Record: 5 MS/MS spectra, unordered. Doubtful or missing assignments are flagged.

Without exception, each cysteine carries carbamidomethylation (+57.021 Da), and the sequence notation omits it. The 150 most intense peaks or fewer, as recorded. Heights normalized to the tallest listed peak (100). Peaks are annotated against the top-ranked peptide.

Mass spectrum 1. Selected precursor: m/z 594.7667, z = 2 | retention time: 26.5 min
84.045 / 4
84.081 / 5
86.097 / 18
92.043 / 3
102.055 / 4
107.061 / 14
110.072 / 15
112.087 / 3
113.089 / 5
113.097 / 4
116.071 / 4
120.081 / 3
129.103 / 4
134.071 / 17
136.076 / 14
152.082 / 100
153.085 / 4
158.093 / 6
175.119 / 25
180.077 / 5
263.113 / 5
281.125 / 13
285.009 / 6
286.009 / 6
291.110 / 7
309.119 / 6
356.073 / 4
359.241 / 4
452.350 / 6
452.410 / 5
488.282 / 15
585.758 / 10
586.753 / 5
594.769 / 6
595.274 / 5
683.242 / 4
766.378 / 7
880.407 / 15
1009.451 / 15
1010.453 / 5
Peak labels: none
Candidate: unidentified

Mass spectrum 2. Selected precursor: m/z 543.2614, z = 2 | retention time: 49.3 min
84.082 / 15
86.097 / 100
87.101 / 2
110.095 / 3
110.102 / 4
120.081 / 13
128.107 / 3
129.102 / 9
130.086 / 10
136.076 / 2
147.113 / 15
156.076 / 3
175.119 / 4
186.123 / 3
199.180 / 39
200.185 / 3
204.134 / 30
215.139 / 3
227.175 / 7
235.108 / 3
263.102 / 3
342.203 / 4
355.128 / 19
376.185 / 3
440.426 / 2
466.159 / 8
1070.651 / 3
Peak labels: none
Candidate: unidentified

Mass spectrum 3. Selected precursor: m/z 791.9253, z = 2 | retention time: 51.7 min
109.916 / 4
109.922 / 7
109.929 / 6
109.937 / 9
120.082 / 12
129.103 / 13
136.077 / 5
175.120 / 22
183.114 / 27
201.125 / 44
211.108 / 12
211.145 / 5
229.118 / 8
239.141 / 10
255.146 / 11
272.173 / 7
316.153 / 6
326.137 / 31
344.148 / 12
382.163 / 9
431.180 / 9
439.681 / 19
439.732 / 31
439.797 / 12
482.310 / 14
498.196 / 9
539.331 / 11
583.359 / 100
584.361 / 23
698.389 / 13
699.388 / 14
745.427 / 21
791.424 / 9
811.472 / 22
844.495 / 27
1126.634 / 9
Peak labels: none
Candidate: no confident match

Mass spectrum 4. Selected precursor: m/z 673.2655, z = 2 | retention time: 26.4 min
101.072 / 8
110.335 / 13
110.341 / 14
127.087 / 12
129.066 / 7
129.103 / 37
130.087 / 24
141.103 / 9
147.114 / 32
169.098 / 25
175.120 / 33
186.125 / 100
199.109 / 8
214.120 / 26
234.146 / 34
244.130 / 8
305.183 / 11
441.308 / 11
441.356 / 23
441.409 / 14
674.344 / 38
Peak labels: none
Candidate: no reliable match

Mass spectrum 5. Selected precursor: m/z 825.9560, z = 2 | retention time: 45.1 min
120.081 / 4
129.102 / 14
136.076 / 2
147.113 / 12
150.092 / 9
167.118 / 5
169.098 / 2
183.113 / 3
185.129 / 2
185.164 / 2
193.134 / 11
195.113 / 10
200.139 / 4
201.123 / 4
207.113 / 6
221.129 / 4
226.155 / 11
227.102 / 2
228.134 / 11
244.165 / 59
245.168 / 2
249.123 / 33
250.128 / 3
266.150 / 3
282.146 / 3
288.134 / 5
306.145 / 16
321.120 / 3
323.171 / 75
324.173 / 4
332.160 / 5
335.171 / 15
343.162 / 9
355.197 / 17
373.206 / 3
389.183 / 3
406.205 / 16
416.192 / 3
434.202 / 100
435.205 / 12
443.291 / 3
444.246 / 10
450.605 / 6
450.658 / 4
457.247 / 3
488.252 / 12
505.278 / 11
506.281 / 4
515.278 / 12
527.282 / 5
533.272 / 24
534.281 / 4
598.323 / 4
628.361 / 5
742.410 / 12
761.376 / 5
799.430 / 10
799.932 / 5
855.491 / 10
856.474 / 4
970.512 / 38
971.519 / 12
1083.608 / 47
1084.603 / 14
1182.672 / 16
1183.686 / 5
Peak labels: none
Candidate: not identified

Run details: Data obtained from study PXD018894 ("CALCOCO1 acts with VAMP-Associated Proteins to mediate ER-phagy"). Sample origin: Homo sapiens. The sample: strain: Flp-In T-REx HEK293; material: cell lysate; genotype: stable expression of EGFP-CALCOCO1; treatment: bait: EGFP-CALCOCO1; extract: GFP immunoprecipitate. enzyme=trypsin. The instrument in this experiment was Q Exactive; ions were fragmented by HCD.